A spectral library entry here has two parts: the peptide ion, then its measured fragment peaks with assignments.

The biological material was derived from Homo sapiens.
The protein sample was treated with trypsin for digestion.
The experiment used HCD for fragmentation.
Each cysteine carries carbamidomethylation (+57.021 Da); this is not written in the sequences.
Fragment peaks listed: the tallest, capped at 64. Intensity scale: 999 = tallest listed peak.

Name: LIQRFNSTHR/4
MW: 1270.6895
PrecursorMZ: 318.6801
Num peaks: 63
110.072 128 immonium H
112.087 22 immonium R-NH3
115.088 17
120.081 63 immonium F
123.266 18
125.816 15
133.064 16
139.850 17
156.593 40 y2++
158.093 29 y1-NH3+
164.897 18
174.457 18
175.120 312 y1+
195.792 20
198.850 22
199.181 221 a2+
207.116 36 y3++
235.104 23
248.062 23
250.633 51 y4++
268.140 64
273.136 28
275.109 66
295.152 53 y2-NH3+
301.134 126
312.179 402 y2+
331.499 52
331.830 100
332.158 33
337.500 58
337.833 114
343.176 161
343.506 306
349.181 66 y8+++
355.587 29
375.531 51
381.196 48
386.874 155 y9+++
395.213 41 y3-H2O+
413.228 185 y3+
415.207 38
432.235 45 int QRF
450.724 33 y7-NH3++
451.222 33 y7-NH3++ iso1
459.240 279 y7++
464.236 38
493.754 34
497.734 61
500.258 188 y4+
505.749 65
506.247 123
514.265 197 y8-H2O++
514.757 540 y8-NH3++
523.190 34
523.269 999 y8++
528.752 45
529.252 50
530.247 33
546.277 53 int QRFN
615.299 50
761.372 44 y6+
762.370 48
871.416 31
Match confidence: 99%

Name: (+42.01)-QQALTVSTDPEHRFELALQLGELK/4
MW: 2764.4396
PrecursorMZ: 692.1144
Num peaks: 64
101.071 107 immonium Q
120.082 98 immonium F
126.055 196
129.102 126 y1-H2O+
143.082 104 a1+
147.113 123 y1+
153.066 177
157.134 131 int AL-CO
171.077 95 b1+
173.128 337
185.128 105 int AL
215.140 82 int LT
217.083 114 int TD
227.177 124
236.105 144
240.099 90
260.198 140 y2+
264.100 185
268.167 108 int ALT-H2O
281.126 89 b2-H2O+
282.109 322 b2-NH3+
286.178 102 int ALT
299.136 117 b2+
307.144 84
311.137 82
335.136 135
353.148 152 b3-NH3+
370.175 177 b3+
446.263 209 y4+
464.201 90
483.262 143 b4+
490.754 92
559.343 181 y5+
566.291 223 b5-H2O+
584.311 149 b5+
591.301 81
594.002 201 y15+++
650.318 88
665.372 167 b6-H2O+
666.360 126
670.387 91 y6-NH3+
683.386 278
687.417 170 y6+
695.025 222 y18+++
775.499 83
777.458 104 y13++
799.782 83
842.479 116
871.534 107 y8+
881.989 89 y15-NH3++
888.592 103
890.490 999 y15++
891.515 150
912.468 95
947.994 213 y16++
948.524 167
989.625 86
998.528 280 y17++
999.564 83
1033.572 102
1042.045 755 y18++
1091.575 278 y19++
1092.104 164
1142.129 165
Match confidence: 99%

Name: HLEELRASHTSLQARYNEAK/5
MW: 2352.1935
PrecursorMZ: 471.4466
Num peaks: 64
102.054 238 immonium E
110.071 905 immonium H
129.102 366 y1-H2O+
130.086 273 y1-NH3+
147.112 402 y1+
218.150 527 y2+
223.155 241 a2+
251.149 231 b2+
349.189 675
358.520 328 b9+++
364.526 118
376.870 103
382.874 148
386.200 129
392.203 296 b10+++
415.211 116
415.546 164
421.214 183 b11+++
426.227 107 y7++
457.497 117
457.752 149
461.997 190
462.251 135
462.846 96
464.449 97
464.648 109
467.843 847 prec-H2O^5
468.043 999 prec-NH3^5
468.245 653 prec-NH3^5 iso1
468.443 304 prec-NH3^5 iso2
468.649 120
490.249 300 y8++
490.760 129
502.516 138
509.236 208 b4+
522.020 89
523.278 270
526.526 126
527.776 121
528.026 115
530.270 164
530.523 175
534.775 186
535.020 267
537.278 473 b9++
546.791 340 y9++
550.292 106
553.034 99
554.801 95
555.050 155
590.307 832 y10++
591.318 159
631.329 91
632.334 99
640.831 339 y11++
641.346 150
667.348 91
669.673 241 b17+++
701.698 104 y18+++
703.373 87
706.699 127
712.690 332 b18+++
713.039 141
762.377 88 y6-H2O+
Match confidence: 99%

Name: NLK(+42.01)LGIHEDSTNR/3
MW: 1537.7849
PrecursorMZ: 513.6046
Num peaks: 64
110.071 304 immonium H
120.081 96
126.091 817 immonium K(ac)-NH3
129.102 150
136.076 541
141.102 84
143.118 126 immonium K(ac)
147.112 78
155.118 171
159.092 119
173.092 89
173.128 185
175.119 283 y1+
183.113 213
200.139 999 a2+
201.123 148
228.134 151 b2+
249.160 85
256.202 274 int LK(+42.01)-CO
265.118 215
284.196 179 int LK(+42.01)
291.165 111
308.171 77 int GIH
312.191 98
341.219 210 b6++
398.239 274 b3+
416.234 185
428.272 121
429.688 805 y7++
477.241 402 y4+
479.246 127
486.230 105 y8++
496.245 82
571.283 816 y10++
576.280 136
592.267 401 y5+
598.336 120
598.820 78
603.312 110
603.558 119
603.809 120
617.562 154
617.813 187
618.062 178
624.326 199
629.355 84
638.818 78
639.319 107
647.835 100
656.335 819 y11++
661.328 208
713.375 87
717.870 266
718.371 283
721.310 559 y6+
751.310 140
801.412 81
831.455 220
858.368 499 y7+
868.356 119
1028.475 304 y9+
1038.458 178
1047.528 84
1151.542 374
Match confidence: 90%
Other candidates: (+42.01)-NLKLGIHEDSTNR (prob. 5%)

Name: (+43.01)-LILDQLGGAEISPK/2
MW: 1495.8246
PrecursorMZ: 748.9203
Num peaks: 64
120.081 141
129.102 276 a1+
133.086 123
136.076 300
143.081 335
147.113 236 y1+
157.097 429 b1+
173.129 81
175.119 79
193.097 79
199.181 196
201.123 86
214.119 485
226.155 93 y2-H2O+
227.175 123
228.134 142 int LGG
242.186 86 a2+
243.134 84
244.093 80
244.165 590 y2+
256.165 409
258.109 79 int GAE
258.144 130
264.135 86
270.181 896 b2+
271.140 999
275.172 136
292.129 327
316.107 150
320.124 91
331.197 513 y3+
342.203 170 int ILD
357.177 277 int LDQ
363.166 215
371.193 154 y8-NH3++
383.266 126 b3+
403.233 165
406.208 99
410.204 110
434.203 460
438.234 298
444.282 154 y4+
470.260 102 int ILDQ
498.294 152 b4+
505.240 384
547.290 85
548.286 143
566.293 202
573.326 88 y5+
576.281 105
626.356 112 b5+
695.336 253
701.386 145 y7+
710.316 98
758.404 736 y8+
808.421 229
871.487 228 y9+
921.510 108
982.529 110 y10-NH3+
992.542 187
999.551 114 y10+
1063.573 228
1114.568 245 y11+
1227.660 190 y12+
Match confidence: 99%